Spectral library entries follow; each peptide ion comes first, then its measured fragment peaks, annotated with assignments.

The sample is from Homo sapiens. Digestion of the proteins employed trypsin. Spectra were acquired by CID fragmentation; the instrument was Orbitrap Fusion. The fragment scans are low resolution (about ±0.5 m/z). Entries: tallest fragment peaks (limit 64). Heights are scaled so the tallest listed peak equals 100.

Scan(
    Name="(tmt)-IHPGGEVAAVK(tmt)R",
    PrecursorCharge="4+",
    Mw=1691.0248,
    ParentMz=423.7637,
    ions=[(240.75,1),(318.00,2),(343.28,2,"b(1)"),(349.38,1),(376.33,3),(377.40,1),(387.55,2,"y(5) 2+"),(405.11,100,"y(10) 3+"),(407.03,2),(408.73,1),(409.77,2),(410.77,2),(412.95,2),(414.69,2),(415.35,1),(417.94,3),(436.65,3,"y(6) 2+"),(452.30,1),(479.17,1),(480.31,21,"b(2)"),(481.28,4,"b(2) isotope"),(501.30,1),(507.06,1),(512.10,3),(513.57,1),(521.20,1),(530.23,9,"y(8) 2+"),(542.68,3),(558.54,15,"y(9) 2+"),(606.88,3,"y(10) 2+")]
)
Confidence: 0.99

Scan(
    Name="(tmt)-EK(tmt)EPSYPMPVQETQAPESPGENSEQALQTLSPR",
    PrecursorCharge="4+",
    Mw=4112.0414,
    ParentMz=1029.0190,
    ions=[(359.23,9,"y(3) or b(1)"),(360.18,2),(515.44,2),(573.31,5,"y(5)"),(597.13,7,"b(6) 2+"),(701.43,5,"y(6)"),(702.45,2,"y(6) isotope"),(711.20,12,"b(8) 2+"),(725.68,11),(809.24,6,"b(10) 2+"),(814.54,12,"y(7)"),(857.40,4,"y(16) 2+"),(858.23,3),(873.38,3),(885.24,2),(937.48,3,"b(12) 2+"),(965.41,3),(970.76,21,"y(18) 2+"),(987.70,2),(988.45,3),(994.34,2),(997.18,2),(998.66,10),(1003.21,15),(1006.45,3),(1052.04,16,"b(14) 2+"),(1053.12,10),(1055.20,2),(1061.79,3),(1078.98,3),(1088.01,100,"b(15) 2+"),(1100.72,8),(1161.38,4),(1175.42,2),(1181.29,4),(1200.20,5),(1201.19,20),(1203.14,2),(1209.01,23),(1215.11,18),(1225.30,2),(1235.63,2),(1240.71,3),(1244.56,25,"b(18) 2+"),(1246.91,57),(1252.73,17,"y(32) 3+"),(1269.38,2),(1275.78,9),(1281.82,20),(1289.44,3),(1367.52,2),(1368.48,2),(1385.84,2),(1443.50,2),(1450.61,2),(1551.28,2),(1563.82,2),(1615.51,2),(1626.89,2,"y(15)"),(1627.87,2,"y(15) isotope"),(1651.14,4),(1668.88,2),(1669.88,2),(1708.01,5)]
)
Confidence: 0.99